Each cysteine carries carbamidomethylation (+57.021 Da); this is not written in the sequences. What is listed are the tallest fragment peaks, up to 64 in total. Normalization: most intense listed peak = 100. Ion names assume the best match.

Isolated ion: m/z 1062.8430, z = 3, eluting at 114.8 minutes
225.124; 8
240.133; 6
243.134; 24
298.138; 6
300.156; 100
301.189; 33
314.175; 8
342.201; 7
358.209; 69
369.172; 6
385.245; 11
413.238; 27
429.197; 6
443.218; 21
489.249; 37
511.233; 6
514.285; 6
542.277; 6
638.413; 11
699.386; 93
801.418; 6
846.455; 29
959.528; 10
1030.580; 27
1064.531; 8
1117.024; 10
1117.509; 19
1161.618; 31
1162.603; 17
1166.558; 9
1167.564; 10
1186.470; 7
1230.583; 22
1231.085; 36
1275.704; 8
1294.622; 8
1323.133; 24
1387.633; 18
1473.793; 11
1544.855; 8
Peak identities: int. EL-H2O = 225.12, int. EL = 243.13, b3 = 300.16, y3 = 301.19, y4 = 358.21, a4 = 385.25, b4 = 413.24, int. ELEG = 429.20, y5 = 489.25, a5 = 514.29, b5 = 542.28, y7 = 699.39, y8 = 846.46, y9 = 959.53, y10 = 1030.58, y21 2+ = 1117.02, y11 = 1161.62, y22 2+ = 1166.56, y24 2+ = 1230.58, y24 2+ 13C = 1231.09, y26 2+ = 1294.62, y27 2+ = 1323.13, y28 2+ = 1387.63, y14 = 1473.79, y15 = 1544.86
Possible sequences:
  VAELEGGAGAVCCSSGHAAQIMALFPLMGPGK 0.60
  IADLEGGAGAVCCSSGHAAQIMALFPLMGPGK 0.30

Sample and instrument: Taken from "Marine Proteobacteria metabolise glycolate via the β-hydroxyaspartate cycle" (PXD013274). The sample derives from Paracoccus denitrificans PD1222. Sample details: strain: PD1222; material: cells; time: mid-exponential phase; extract: SDS lysate, tryptic peptides (SP3). Peptides were generated by digestion with trypsin. Instrument used: Q Exactive.